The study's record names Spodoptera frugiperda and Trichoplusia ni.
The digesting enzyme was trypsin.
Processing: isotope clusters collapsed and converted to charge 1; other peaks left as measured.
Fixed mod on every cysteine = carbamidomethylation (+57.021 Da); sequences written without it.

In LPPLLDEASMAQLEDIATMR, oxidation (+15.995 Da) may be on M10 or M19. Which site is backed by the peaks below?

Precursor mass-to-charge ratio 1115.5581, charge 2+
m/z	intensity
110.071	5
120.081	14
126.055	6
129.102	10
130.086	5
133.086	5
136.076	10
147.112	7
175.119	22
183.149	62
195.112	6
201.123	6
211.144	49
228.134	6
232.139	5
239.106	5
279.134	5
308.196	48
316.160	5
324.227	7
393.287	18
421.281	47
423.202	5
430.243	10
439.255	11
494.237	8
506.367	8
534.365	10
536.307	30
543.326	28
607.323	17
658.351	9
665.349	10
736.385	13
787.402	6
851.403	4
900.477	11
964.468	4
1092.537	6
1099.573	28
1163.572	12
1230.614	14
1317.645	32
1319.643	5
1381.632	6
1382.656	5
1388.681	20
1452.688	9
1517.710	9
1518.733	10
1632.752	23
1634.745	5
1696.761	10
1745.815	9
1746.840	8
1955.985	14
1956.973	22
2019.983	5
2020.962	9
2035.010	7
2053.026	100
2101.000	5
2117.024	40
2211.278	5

A modification at M19 accounts for y4 at 494.237, y5 at 607.323 and y10 at 1163.572, whereas one at M10 does not. The peptide is LPPLLDEASMAQLEDIATM[Oxidation]R; the site is M19.

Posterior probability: 99%
Fragment ions:
175.119 → y1
183.149 → a2
211.144 → b2
308.196 → b3
324.227 → int(PLL)
393.287 → a4
421.281 → b4
423.202 → y3
430.243 → y4-CH4SO
439.255 → int(PLLD)
494.237 → y4
506.367 → a5
534.365 → b5
536.307 → int(PPLLD)
543.326 → y5-CH4SO
607.323 → y5
658.351 → y6-CH4SO
665.349 → int(PPLLDE)
900.477 → y8-CH4SO
964.468 → y8
1092.537 → y9
1099.573 → y10-CH4SO
1163.572 → y10
1230.614 → y11-CH4SO
1317.645 → y12-CH4SO
1381.632 → y12
1388.681 → y13-CH4SO
1452.688 → y13
1632.752 → y15-CH4SO
1696.761 → y15
1955.985 → y18-CH4SO
1956.973 → y18-CH4SO iso1
2019.983 → y18
2053.026 → y19-CH4SO
2117.024 → y19